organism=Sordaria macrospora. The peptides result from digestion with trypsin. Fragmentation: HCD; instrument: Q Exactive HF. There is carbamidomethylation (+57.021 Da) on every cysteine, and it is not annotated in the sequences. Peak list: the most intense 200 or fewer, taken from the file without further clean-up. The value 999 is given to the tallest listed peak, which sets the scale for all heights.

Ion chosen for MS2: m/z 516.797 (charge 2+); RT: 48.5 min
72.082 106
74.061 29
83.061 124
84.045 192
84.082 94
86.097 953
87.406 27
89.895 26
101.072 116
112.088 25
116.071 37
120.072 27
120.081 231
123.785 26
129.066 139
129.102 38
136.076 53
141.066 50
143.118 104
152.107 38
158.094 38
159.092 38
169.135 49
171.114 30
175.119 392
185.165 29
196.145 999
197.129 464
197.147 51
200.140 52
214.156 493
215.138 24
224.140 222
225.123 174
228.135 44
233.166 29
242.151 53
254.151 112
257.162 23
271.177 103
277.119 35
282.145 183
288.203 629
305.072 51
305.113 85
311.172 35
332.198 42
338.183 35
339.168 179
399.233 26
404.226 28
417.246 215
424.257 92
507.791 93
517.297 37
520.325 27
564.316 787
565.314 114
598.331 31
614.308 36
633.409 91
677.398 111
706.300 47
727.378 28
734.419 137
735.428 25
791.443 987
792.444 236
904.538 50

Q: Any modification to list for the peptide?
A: Negative.

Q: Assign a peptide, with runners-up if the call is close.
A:
  QLGGIFELR	confident

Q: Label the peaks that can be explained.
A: y1 (175.119), y2 (288.203), y3 (417.246), y4 (564.316), y5 (677.398), y6 (734.419), y7 (791.443), b2 (242.151), y1-NH3 (158.094), y3-H2O (399.233), b2-H2O (224.140), b2-NH3 (225.123), b3-NH3 (282.145), b4-H2O (338.183), b4-NH3 (339.168), b6-H2O (598.331), b7-H2O (727.378), a1 (101.072), a2 (214.156), a3 (271.177), precursor-H2O^2 (507.791), LG-CO internal (143.118), LG internal (171.114), LGG internal (228.135), FE internal (277.119), immonium E-H2O (84.045), immonium L/I (86.097), immonium R-NH3 (112.088), immonium F (120.081), y4 M+1 (565.314), y6 M+1 (735.428), y7 M+1 (792.444)

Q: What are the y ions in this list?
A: y1, y2, y3, y4, y5, y6 and y7.

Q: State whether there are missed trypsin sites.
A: There are none.